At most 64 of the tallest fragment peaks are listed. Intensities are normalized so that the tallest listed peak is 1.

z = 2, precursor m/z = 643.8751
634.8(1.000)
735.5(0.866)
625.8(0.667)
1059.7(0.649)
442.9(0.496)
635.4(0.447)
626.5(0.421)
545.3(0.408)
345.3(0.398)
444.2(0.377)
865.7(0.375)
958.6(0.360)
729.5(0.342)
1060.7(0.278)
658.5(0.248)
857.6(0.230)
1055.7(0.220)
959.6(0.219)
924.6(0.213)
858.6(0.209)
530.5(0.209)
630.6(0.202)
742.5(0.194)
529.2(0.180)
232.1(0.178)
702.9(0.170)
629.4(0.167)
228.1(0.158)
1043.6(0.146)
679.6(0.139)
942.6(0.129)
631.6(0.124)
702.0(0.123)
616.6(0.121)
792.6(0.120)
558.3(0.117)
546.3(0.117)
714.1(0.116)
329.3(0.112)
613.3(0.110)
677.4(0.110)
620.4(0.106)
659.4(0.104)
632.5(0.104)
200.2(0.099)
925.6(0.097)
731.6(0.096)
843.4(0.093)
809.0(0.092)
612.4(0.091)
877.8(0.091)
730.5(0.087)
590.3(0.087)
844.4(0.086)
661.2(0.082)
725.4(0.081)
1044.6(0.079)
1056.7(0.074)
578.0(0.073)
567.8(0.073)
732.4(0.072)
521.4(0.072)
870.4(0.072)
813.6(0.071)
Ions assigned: 634.8 (prec-H2O^2); 1059.7 (y10); 545.3 (y5); 345.3 (y3); 958.6 (y9); 729.5 (y7); 1060.7 (y10 13C); 658.5 (y6); 857.6 (y8); 1055.7 (b10); 959.6 (y9 13C); 924.6 (b9-H2O); 530.5 (y10^2 or a5); 742.5 (b7); 232.1 (y2); 629.4 (b6); 228.1 (b2); 942.6 (b9); 558.3 (b5); 546.3 (y5 13C); 329.3 (b3); 659.4 (y6 13C); 200.2 (a2); 925.6 (b9-H2O 13C); 843.4 (b8); 612.4 (b6-NH3); 730.5 (y7 13C); 725.4 (b7-NH3); 1056.7 (b10 13C); 578.0 (y11-H2O^2); 521.4 (y10-H2O^2)
Proposed peptide: NLTTQALTVLGR
Conf.: 99%
Chemical formula: C55H99N17O18 | Theoretical neutral mass: 1285.7354 Da | Cleavages seen: 9 of 11 | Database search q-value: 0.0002 | From protein: TOG domain-containing protein (CHLRE_03g149800v5, A0A2K3DVM6) | Location: 949-960 | Taxon: Chlamydomonas reinhardtii

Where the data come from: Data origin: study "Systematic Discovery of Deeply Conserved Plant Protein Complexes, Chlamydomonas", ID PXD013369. organism=Chlamydomonas reinhardtii. Proteins were proteolysed with trypsin. MS2 resolution: low (0.5 m/z tolerance).